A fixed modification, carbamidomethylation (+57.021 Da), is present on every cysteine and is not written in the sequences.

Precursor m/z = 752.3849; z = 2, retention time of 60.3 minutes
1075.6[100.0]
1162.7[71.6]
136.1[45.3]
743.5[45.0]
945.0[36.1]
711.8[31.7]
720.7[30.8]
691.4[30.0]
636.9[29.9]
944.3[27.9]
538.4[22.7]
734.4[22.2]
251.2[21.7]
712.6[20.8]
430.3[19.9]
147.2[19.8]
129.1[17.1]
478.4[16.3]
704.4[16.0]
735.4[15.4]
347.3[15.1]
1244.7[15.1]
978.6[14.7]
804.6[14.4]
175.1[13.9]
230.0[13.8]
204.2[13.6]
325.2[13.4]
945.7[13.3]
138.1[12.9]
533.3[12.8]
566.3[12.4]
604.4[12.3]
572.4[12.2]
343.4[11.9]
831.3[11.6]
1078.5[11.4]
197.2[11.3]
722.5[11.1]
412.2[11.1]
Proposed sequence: HLQAGM[Oxidation]QAYIDIK, probability 0.90
Molecular formula: C66H106N18O20S
Monoisotopic mass: 1502.7551 Da
Precursor mass error: +0.1 ppm
Explained intensity: 21%
Bonds covered: 4 of 12
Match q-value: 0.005
From protein: Coagulation factor V (F5, P12259)
Explained peaks:
ion	m/z
y1-H2O	129.1
imm. Y	136.1
y1	147.2
b2	251.2
y6-H2O	704.4
y6	722.5
precursor-H2O^2	743.5
b11	1244.7

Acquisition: Sample origin: Homo sapiens. The sample: material: neuron-derived exosomes from blood plasma; extract: L1CAM immunocapture, S-trap tryptic digest. Protein digestion was performed with trypsin. MS/MS on Orbitrap Fusion, fragmentation by HCD. The fragment scans are low resolution (about ±0.5 m/z).